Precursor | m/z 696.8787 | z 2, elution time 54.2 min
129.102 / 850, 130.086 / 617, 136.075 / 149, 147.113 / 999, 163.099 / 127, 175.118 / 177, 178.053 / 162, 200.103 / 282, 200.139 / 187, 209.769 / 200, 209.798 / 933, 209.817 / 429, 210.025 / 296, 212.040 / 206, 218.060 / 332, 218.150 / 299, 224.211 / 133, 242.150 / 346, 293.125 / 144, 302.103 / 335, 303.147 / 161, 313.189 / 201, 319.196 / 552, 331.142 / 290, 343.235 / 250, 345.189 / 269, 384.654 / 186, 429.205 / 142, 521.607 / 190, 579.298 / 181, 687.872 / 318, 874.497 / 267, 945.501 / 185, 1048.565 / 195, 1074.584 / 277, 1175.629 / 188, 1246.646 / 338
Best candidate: STRPFATLAETAK
Match confidence: high
Also possible: -
Modifications: none
Chemical formula: C61H101N17O20
Calculated monoisotopic mass: 1391.7409 Da
Share of listed intensity explained: 44%
Backbone bonds with an ion: 5 of 12
Source protein: Alpha-acetolactate decarboxylase (BSQ49_10250, A0A3Q8CTF9)
Taxon: Liquorilactobacillus hordei
Order taken from the database: S1-R3, P4-A9
Fragment annotation: 147.113: y1, 218.150: y2, 319.196: y3, 1048.565: y10, 345.189: b3, 945.501: b9, 1246.646: b12, 129.102: y1-H2O, 130.086: y1-NH3, 200.139: y2-H2O, 579.298: b11-H2O²⁺, 687.872: parent-H2O²⁺

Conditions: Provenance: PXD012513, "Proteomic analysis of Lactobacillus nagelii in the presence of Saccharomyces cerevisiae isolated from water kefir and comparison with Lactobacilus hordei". Sample conditions: organism: Liquorilactobacillus hordei; strain: TMW 1.1822; material: whole culture cells; treatment: none (single culture); time: 10 hour; medium: water kefir medium. Proteins were cut into peptides with trypsin. Which instrument and fragmentation? Q Exactive HF and HCD.